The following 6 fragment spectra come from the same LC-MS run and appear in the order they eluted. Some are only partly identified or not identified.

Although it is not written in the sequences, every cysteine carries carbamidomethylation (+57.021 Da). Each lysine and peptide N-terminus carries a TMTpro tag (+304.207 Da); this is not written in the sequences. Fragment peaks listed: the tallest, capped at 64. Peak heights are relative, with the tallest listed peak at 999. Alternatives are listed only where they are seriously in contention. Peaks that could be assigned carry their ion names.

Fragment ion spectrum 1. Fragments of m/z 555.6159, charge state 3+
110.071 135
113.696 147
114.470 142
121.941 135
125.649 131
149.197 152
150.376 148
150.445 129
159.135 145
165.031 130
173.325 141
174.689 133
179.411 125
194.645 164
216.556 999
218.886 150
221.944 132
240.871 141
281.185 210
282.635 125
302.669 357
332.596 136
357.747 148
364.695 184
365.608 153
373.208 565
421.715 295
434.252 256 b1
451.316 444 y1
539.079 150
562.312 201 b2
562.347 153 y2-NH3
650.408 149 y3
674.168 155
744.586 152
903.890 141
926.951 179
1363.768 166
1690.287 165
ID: EQAS[+79.9663]ASGAQK
Posterior probability: 65%
Alternatives: EQASAS[+79.9663]GAQK, probability 25%
Protein match: Semenogelin-2 (SEMG2, Q02383)

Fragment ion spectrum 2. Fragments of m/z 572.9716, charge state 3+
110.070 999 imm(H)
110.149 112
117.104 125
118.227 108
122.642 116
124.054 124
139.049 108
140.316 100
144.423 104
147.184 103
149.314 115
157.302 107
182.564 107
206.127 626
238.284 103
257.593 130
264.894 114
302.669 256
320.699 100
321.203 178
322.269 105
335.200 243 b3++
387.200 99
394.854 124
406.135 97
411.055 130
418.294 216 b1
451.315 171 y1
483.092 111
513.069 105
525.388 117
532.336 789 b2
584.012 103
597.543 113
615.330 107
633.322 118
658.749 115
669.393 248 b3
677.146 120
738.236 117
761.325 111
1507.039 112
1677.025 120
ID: LNHVTSET[+79.9663]K
Posterior probability: 40%
Alternatives: LNHVT[+79.9663]SETK, probability 35%; LNHVTS[+79.9663]ETK, probability 20%
Protein match: Polyamine-modulated factor 1-binding protein 1 (PMFBP1, Q8TBY8)

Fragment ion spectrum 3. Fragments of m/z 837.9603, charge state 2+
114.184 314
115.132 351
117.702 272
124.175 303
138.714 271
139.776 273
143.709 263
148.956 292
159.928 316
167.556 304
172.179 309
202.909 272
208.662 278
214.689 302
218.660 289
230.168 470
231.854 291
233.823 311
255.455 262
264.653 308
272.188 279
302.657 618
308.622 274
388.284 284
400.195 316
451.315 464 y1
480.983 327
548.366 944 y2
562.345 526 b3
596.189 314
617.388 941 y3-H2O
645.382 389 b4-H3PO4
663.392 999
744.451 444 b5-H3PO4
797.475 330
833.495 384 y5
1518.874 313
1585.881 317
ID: SGLT[+79.9663]VPTSPK
Posterior probability: 55%
Alternatives: SGLTVPTS[+79.9663]PK, probability 40%
Protein match: Programmed cell death protein 4 (PDCD4, Q53EL6)

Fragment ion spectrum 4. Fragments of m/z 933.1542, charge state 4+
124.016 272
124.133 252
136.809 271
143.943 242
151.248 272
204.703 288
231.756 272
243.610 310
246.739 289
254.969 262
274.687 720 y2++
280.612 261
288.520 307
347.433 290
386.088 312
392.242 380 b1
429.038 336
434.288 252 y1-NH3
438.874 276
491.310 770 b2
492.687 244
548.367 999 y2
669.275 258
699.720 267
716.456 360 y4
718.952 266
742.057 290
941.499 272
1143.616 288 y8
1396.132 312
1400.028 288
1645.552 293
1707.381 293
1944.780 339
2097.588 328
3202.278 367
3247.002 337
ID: SVPCDS[+79.9663]NEANEM[+15.9949]MPETSSGYSDPQPAPK
Posterior probability: 20%
Alternatives: SVPCDS[+79.9663]NEANEMM[+15.9949]PETSSGYSDPQPAPK, probability 20%; SVPCDSNEANEM[+15.9949]MPETSSGY[+79.9663]SDPQPAPK, probability 5%

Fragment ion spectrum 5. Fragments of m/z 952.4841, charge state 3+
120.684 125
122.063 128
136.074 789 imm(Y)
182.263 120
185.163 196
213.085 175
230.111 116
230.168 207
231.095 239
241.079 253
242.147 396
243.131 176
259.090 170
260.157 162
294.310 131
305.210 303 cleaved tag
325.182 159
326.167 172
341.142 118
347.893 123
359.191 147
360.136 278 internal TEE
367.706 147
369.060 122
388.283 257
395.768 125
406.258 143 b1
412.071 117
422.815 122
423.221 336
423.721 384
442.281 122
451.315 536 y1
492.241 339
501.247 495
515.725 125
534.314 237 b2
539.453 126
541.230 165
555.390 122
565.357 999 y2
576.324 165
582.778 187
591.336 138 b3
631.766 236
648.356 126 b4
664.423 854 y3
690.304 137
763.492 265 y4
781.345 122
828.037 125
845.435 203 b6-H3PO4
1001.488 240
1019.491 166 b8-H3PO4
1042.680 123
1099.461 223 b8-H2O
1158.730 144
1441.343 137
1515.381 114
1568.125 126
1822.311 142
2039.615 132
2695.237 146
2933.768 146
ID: TQGGS[+79.9663]QSSYVLQTEELVVNK
Posterior probability: 99%
Formula: C108[13C]14H202N27[15N]4O44P
Matched intensity: 37%
Protein match: Semenogelin-2 (SEMG2, Q02383)
Order not shown by the fragments: S5-L16

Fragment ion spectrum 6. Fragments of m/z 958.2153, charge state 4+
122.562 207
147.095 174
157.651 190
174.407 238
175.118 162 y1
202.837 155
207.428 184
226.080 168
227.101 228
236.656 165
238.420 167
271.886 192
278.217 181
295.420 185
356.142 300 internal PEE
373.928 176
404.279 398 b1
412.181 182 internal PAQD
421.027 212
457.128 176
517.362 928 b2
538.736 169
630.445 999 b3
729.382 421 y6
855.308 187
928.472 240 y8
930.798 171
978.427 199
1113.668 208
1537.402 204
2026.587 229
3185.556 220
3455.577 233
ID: VLLPAQDQEDPEEFY[+79.9663]VLSETTLAQPQSLER
Posterior probability: 25%
Alternatives: VLLPAQDQEDPEEFYVLS[+79.9663]ETTLAQPQSLER, probability 15%; VLLPAQDQEDPEEFYVLSET[+79.9663]TLAQPQSLER, probability 10%; VLLPAQDQEDPEEFYVLSETT[+79.9663]LAQPQSLER, probability 10%

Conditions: Sample species: Homo sapiens. Digestion of the proteins employed trypsin. Measured on Q Exactive (HCD).